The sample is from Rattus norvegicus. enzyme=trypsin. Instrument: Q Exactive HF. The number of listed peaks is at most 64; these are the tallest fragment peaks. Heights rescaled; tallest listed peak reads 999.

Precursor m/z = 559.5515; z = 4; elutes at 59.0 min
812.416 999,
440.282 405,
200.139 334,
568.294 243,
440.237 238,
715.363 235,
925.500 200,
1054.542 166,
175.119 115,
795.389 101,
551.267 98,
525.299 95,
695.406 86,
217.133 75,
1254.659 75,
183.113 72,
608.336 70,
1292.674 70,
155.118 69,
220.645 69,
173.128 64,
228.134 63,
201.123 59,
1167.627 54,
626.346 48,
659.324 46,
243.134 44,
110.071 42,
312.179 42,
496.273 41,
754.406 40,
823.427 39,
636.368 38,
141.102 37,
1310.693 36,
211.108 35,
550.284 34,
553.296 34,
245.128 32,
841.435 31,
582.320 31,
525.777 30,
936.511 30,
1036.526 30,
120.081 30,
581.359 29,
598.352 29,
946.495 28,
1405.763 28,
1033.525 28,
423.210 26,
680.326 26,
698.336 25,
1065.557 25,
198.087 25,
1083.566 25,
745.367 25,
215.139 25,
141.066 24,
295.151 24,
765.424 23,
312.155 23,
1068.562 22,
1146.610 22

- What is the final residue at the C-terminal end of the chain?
  Arginine (R).

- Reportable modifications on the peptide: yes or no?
  Yes, this peptide has a TMTpro tag on the N-terminus.

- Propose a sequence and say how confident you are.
  (+304.21)-NLYGTQSLELPFQGAHR (98%)

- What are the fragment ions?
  [(812.416, "y7"), (568.294, "y5"), (440.237, "y4"), (715.363, "y6"), (925.500, "y8"), (1054.542, "y9"), (175.119, "y1"), (795.389, "y7-NH3"), (551.267, "y5-NH3"), (695.406, "b3"), (217.133, "internal PF-CO"), (1254.659, "y11"), (183.113, "internal SL-H2O"), (1292.674, "b9-H2O"), (173.128, "internal SL-CO"), (201.123, "internal SL"), (1167.627, "y10"), (243.134, "internal LE"), (110.071, "imm. H"), (312.179, "y2"), (1310.693, "b9"), (245.128, "internal PF"), (1036.526, "y9-H2O"), (120.081, "imm. F"), (1405.763, "b10-H2O"), (423.210, "y4-NH3"), (698.336, "y6-NH3"), (215.139, "internal LE-CO"), (295.151, "y2-NH3"), (1068.562, "b7")]

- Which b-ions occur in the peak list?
  b3, b7 and b9.

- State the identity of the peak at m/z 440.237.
  m/z 440.237 is labelled y4, which refers to the last 4 residues (GAHR), charge 1+.

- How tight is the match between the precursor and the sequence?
  The calculated value is m/z 559.5515, and the resulting error is 0.0 ppm.